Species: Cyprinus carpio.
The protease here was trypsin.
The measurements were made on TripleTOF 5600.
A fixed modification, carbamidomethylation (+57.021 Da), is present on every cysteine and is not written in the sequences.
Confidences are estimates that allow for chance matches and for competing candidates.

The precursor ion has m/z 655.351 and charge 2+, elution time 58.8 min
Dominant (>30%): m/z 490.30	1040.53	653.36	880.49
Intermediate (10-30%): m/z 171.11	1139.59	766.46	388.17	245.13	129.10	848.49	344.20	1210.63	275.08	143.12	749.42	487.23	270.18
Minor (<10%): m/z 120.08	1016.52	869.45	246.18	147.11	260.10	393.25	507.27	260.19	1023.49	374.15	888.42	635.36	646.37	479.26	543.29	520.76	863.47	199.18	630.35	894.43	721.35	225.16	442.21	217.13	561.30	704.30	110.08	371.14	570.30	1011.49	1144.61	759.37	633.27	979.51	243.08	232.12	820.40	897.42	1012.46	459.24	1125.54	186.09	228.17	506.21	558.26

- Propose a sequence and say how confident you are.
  {"VAVCNLYPFVK": "99%"}

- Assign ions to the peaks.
  120.08,F immonium
129.10,y1-H2O
143.12,a2
147.11,y1
171.11,b2
217.13,internal PF-CO
228.17,y2-H2O
245.13,internal PF
246.18,y2
270.18,b3
275.08,internal CN
344.20,internal PFV
374.15,internal VCN
388.17,internal CNL
393.25,y3
487.23,internal VCNL
490.30,y4
520.76,y8 2+
570.30,y9 2+
653.36,y5
749.42,y6-NH3
766.46,y6
820.40,b7
863.47,y7-NH3
880.49,y7
1023.49,y8-NH3
1040.53,y8
1139.59,y9
1210.63,y10